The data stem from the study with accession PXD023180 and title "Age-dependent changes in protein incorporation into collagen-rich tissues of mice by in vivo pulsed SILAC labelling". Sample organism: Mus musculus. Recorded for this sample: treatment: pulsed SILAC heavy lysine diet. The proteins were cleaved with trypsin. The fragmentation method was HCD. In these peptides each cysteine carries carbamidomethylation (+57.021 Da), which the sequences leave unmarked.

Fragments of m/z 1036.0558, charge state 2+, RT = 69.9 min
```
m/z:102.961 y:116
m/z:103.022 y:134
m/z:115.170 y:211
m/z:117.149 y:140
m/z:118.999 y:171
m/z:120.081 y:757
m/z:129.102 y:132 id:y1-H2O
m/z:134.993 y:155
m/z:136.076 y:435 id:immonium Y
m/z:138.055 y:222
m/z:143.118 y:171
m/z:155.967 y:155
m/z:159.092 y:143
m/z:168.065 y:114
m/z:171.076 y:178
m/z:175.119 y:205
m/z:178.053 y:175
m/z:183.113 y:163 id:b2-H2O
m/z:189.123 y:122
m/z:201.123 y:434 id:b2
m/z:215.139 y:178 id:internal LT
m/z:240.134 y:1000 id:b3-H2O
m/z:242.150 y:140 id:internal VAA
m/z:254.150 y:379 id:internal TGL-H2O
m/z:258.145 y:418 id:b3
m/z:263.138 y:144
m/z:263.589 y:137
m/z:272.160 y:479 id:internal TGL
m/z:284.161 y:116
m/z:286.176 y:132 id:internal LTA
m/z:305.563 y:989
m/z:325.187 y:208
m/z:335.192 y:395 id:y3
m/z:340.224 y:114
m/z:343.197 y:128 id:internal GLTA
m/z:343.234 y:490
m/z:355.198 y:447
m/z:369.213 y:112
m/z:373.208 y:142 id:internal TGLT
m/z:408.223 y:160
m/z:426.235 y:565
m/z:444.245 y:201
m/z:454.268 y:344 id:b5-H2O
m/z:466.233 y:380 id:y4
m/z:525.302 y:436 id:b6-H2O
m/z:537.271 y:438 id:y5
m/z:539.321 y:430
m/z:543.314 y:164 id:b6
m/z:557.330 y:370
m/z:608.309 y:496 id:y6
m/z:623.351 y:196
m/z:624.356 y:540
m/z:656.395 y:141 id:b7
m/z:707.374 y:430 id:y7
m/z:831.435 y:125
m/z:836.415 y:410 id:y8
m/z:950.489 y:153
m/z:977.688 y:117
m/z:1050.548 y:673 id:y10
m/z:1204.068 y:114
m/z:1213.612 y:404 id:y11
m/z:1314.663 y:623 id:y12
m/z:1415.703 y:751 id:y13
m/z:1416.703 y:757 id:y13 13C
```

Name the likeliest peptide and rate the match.
VTGLTALTTYTIEVAAMTSK
Assignment confidence: 99%
Not ruled out: none in contention

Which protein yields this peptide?
Protein sidekick-2 (Sdk2, Q6V4S5), residues 959 to 978.

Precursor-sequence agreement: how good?
With a calculated m/z of 1036.0532, the error comes to +2.5 ppm.